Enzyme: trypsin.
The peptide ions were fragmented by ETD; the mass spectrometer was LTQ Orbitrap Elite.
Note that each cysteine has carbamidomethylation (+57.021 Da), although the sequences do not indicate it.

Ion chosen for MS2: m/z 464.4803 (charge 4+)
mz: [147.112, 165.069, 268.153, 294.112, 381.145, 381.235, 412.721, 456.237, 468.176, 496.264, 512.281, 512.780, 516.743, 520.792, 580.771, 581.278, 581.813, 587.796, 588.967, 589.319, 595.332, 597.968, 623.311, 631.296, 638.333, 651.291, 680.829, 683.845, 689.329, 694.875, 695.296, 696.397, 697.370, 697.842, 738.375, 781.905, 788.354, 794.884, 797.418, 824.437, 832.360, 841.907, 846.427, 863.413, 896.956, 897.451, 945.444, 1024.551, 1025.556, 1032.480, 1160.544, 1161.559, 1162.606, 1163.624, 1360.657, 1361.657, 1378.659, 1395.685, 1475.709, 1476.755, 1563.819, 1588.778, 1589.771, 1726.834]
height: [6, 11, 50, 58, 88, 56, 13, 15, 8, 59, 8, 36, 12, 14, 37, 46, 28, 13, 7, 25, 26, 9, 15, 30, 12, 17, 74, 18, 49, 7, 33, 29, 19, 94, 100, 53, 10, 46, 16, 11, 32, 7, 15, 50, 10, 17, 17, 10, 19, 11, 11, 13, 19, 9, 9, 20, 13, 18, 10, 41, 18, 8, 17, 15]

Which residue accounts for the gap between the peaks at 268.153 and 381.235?
The spacing of 113.082 matches leucine or isoleucine (L/I), whose residue mass is 113.084.

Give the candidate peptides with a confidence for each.
M(ox)ESSINHISQTVDIHK
Estimated probability: 0.99

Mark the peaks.
147.112 [y1], 165.069 [c1], 268.153 [z2], 294.112 [c2], 381.145 [c3], 381.235 [z3], 412.721 [z7(2+)], 456.237 [z8(2+)], 468.176 [c4], 496.264 [z4], 512.281 [y4], 512.780 [z9(2+)], 516.743 [c9(2+)], 580.771 [c10(2+)], 581.278 [c10(2+) isotope], 595.332 [z5], 631.296 [c11(2+)], 638.333 [z11(2+)], 680.829 [c12(2+)], 694.875 [z12(2+)], 695.296 [c6], 781.905 [z14(2+)], 794.884 [c14(2+)], 824.437 [z7], 832.360 [c7], 846.427 [z15(2+)], 863.413 [c15(2+)], 945.444 [c8], 1024.551 [z9], 1025.556 [z9+H], 1032.480 [c9], 1160.544 [c10], 1360.657 [c12], 1563.819 [z14+H]

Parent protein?
Abl interactor 1 (Abi1, Q8CBW3), residues 86 to 101 (shared; other genes: 1).

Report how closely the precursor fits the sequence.
The theoretical m/z is 464.4808, which gives an error of -1.1 ppm.